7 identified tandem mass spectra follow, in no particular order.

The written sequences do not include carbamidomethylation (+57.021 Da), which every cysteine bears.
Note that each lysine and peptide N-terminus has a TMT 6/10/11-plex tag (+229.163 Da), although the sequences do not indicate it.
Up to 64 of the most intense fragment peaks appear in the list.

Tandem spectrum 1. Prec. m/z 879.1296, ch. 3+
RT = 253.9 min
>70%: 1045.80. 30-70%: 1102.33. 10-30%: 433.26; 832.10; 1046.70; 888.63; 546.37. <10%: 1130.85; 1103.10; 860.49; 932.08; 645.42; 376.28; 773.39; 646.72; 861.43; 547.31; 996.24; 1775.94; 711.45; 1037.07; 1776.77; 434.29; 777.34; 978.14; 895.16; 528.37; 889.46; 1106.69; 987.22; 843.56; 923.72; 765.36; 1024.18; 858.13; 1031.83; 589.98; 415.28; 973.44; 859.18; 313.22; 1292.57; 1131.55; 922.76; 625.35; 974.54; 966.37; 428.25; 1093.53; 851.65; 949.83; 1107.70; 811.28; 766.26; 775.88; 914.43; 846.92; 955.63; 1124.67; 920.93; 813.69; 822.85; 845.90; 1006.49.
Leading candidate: VCFEDPEWEQLISQVLGK, probability 0.99
Mods: only the fixed ones; Monoisotopic mass: 2634.3769 Da; Precursor mass error: -3.8 ppm; Protein: Myb-binding protein 1A (Mybbp1a, O35821); Organism: Rattus norvegicus
Identified fragments: 376.28 is y1 +K, 433.26 is y2 +G, 546.37 is y3 +L, 645.42 is y4 +V, 773.39 is y5 +Q, 860.49 is y6 +S, 765.36 is b4, 1292.57 is b8, 646.72 is b8 2+, 711.45 is b9 2+ +E, 832.10 is b11 2+ +QL, 1775.94 is b12 +I, 888.63 is b12 2+, 932.08 is b13 2+ +S, 996.24 is b14 2+ +Q, 1045.80 is b15 2+ +V, 1102.33 is b16 2+ +L, 1130.85 is b17 2+ +G, 528.37 is y3-H2O, 843.56 is y6-NH3, 434.29 is y2 isotope, 547.31 is y3 isotope, 861.43 is y6 isotope, 1776.77 is b12 isotope

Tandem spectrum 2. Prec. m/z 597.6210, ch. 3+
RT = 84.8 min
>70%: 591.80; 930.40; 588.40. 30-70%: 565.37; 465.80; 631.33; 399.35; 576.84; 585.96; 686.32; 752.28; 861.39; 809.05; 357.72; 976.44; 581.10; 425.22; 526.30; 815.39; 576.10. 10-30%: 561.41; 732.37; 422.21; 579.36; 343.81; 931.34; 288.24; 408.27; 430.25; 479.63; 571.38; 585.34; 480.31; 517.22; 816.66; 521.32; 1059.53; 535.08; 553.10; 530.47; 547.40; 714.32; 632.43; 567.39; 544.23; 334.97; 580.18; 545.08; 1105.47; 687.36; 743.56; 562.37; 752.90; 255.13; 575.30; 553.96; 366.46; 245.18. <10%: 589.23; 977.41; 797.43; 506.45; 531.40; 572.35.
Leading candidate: SLSNTEDECTHLR, probability 0.99
Mods: only the fixed ones; Monoisotopic mass: 1789.8468 Da; Precursor mass error: -3.1 ppm; Protein: Sarcolemmal membrane-associated protein (Slmap, P0C219); Organism: Rattus norvegicus
Identified fragments: 288.24 is y2 +LR, 425.22 is y3 +H, 526.30 is y4 +T, 686.32 is y5 +C, 343.81 is y5 2+, 815.39 is y6 +E, 408.27 is y6 2+, 930.40 is y7 +D, 465.80 is y7 2+, 1059.53 is y8 +E, 530.47 is y8 2+, 581.10 is y9 2+ +T, 430.25 is b2 +SL, 517.22 is b3 +S, 631.33 is b4 +N, 732.37 is b5 +T, 861.39 is b6 +E, 976.44 is b7 +D, 1105.47 is b8 +E, 752.28 is b11 2+ +CTH, 809.05 is b12 2+ +L, 521.32 is y8-H2O 2+, 422.21 is b6-H2O 2+, 544.23 is b8-H2O 2+, 591.80 is prec-H2O 3+, 632.43 is b4 isotope, 687.36 is y5 isotope, 931.34 is y7 isotope, 977.41 is b7 isotope

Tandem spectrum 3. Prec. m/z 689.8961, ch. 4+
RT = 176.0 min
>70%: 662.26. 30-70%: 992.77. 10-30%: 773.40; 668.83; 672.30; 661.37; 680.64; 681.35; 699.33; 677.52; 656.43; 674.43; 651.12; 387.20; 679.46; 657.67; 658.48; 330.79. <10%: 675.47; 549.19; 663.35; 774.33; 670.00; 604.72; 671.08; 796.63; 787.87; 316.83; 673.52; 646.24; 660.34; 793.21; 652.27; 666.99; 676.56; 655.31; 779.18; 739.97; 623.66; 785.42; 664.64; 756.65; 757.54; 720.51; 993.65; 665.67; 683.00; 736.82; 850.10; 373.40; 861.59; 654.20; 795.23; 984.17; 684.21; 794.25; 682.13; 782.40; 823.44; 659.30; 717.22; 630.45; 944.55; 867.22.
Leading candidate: VHGHLPPGPRPLPLLGNLLQMDR, probability 0.99
Mods: only the fixed ones; Monoisotopic mass: 2755.5635 Da; Precursor mass error: -3.0 ppm; Protein: Cytochrome P450 2B3 (Cyp2b3, P13107); Organism: Rattus norvegicus
Identified fragments: 549.19 is y4, 662.26 is y5 +L, 992.77 is y18 2+, 660.34 is b4, 330.79 is b4 2+, 773.40 is b5 +L, 387.20 is b5 2+, 604.72 is b15 3+, 699.33 is b18 3+ +GNL, 663.35 is y5 isotope, 774.33 is b5 isotope

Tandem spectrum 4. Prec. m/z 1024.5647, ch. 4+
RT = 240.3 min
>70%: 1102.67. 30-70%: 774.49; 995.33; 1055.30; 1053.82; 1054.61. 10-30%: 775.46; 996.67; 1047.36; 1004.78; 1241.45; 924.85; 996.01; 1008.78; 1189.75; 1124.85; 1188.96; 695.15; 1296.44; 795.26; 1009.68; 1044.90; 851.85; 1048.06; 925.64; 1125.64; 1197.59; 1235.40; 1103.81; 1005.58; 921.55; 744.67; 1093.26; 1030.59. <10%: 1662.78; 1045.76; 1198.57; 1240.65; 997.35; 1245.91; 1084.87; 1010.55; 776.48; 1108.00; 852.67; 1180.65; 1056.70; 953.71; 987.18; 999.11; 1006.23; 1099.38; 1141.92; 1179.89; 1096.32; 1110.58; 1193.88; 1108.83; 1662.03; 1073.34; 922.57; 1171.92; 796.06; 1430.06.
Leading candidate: VHLGCLGIILTVTLQCVPQFHLQETSFPSTLK, probability 0.90
Mods: only the fixed ones; Monoisotopic mass: 4094.2466 Da; Precursor mass error: -4.1 ppm; Protein: L-gulonolactone oxidase (Gulo, P10867); Organism: Rattus norvegicus
Identified fragments: 774.49 is y5, 921.55 is y6 +F, 1008.78 is y7 +S, 995.33 is y15 2+, 1044.90 is y16 2+ +V, 1124.85 is y17 2+ +C, 1188.96 is y18 2+ +Q, 1004.78 is b16 2+, 1053.82 is b17 2+ +V, 1102.67 is b18 2+ +P, 1240.65 is b20 2+ or b31 3+, 775.46 is y5 isotope, 922.57 is y6 isotope, 1009.68 is y7 isotope

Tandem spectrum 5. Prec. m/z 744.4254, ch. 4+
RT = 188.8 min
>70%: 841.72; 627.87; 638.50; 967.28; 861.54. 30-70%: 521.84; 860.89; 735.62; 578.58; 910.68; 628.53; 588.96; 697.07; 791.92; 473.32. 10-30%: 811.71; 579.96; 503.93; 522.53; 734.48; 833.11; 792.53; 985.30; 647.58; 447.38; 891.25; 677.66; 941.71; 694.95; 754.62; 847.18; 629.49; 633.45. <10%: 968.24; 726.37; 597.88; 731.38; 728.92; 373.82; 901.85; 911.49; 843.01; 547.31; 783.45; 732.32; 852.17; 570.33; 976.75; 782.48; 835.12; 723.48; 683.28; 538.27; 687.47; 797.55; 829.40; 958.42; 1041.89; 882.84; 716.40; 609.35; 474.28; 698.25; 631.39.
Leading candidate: ESYHFLSTVVDNVVLPKDPK, probability 0.99
Mods: only the fixed ones; Monoisotopic mass: 2973.6784 Da; Precursor mass error: -2.0 ppm; Protein: Liver carboxylesterase 1F (Ces1f, Q64573); Organism: Rattus norvegicus
Identified fragments: 473.32 is y2 +PK, 521.84 is y5 2+ +PKD, 578.58 is y6 2+ +L, 677.66 is y8 2+ +VV, 734.48 is y9 2+ +N, 791.92 is y10 2+ +D, 841.72 is y11 2+ +V, 891.25 is y12 2+ +V, 941.71 is y13 2+ +T, 985.30 is y14 2+ +S, 1041.89 is y15 2+ +L, 694.95 is y15 3+, 609.35 is b3 +ESY, 373.82 is b4 2+ +H, 447.38 is b5 2+ +F, 503.93 is b6 2+ +L, 547.31 is b7 2+ +S, 597.88 is b8 2+ +T, 647.58 is b9 2+ +V, 697.07 is b10 2+ +V, 754.62 is b11 2+ +D, 811.71 is b12 2+ +N, 860.89 is b13 2+ +V, 910.68 is b14 2+ +V, 967.28 is b15 2+ +L, 570.33 is y3-H2O, 474.28 is y2 isotope

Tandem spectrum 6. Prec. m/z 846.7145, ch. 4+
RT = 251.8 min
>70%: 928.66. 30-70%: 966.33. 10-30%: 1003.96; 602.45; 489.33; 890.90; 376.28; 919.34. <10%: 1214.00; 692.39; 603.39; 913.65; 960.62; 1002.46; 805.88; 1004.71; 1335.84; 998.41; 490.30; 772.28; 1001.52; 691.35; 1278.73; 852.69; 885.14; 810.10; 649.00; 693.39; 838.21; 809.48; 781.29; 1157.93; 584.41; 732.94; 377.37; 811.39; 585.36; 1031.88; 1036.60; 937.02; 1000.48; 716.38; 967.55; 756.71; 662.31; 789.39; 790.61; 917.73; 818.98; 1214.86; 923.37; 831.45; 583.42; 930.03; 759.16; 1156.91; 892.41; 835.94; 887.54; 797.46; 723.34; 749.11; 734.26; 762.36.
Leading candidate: IIGPLEDSELFNQDDFHLLENIILK, probability 0.90
Mods: only the fixed ones; Monoisotopic mass: 3382.8430 Da; Precursor mass error: -4.2 ppm
Identified fragments: 376.28 is y1 +K, 489.33 is y2 +L, 602.45 is y3 +I, 852.69 is b6, 377.37 is y1 isotope, 490.30 is y2 isotope, 603.39 is y3 isotope

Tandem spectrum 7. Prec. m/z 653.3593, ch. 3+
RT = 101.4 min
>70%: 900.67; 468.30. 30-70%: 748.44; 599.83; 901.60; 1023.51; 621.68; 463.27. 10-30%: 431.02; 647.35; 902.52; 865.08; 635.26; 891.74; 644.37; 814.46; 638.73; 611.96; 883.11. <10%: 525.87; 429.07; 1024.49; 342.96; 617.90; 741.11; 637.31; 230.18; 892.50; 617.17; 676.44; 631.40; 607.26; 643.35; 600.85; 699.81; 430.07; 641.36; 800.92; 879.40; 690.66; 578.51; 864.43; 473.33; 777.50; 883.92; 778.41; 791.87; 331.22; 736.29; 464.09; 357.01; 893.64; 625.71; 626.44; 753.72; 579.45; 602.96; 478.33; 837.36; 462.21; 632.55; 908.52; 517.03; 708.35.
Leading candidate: TFEETADKDSK, probability 0.99
Mods: only the fixed ones; Monoisotopic mass: 1957.0613 Da; Precursor mass error: -2.7 ppm; Protein: Bile acid-CoA:amino acid N-acyltransferase (Baat, Q63276); Organism: Rattus norvegicus
Identified fragments: 463.27 is y2 +SK, 468.30 is y4 2+ +KD, 525.87 is y5 2+ +D, 611.96 is y7 2+ +TA, 676.44 is y8 2+ +E, 741.11 is y9 2+ +E, 814.46 is y10 2+ +F, 331.22 is b1 +T, 478.33 is b2 +F, 607.26 is b3 +E, 736.29 is b4 +E, 837.36 is b5 +T, 908.52 is b6 +A, 1023.51 is b7 +D, 748.44 is b9 2+ +KD, 791.87 is b10 2+ +S, 647.35 is prec-H2O 3+, 464.09 is y2 isotope, 1024.49 is b7 isotope

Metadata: Source species: Rattus norvegicus. The sample: strain: Han Wistar (RjHan:WI); time: 12 weeks on diet; diet: CDAA and CSAA animals mixed in one TMT plex. Peptides were produced with trypsin as the protease. Fragmentation by CID; spectra measured on Orbitrap Fusion Lumos. Expect fragment mass errors of up to 0.5 m/z.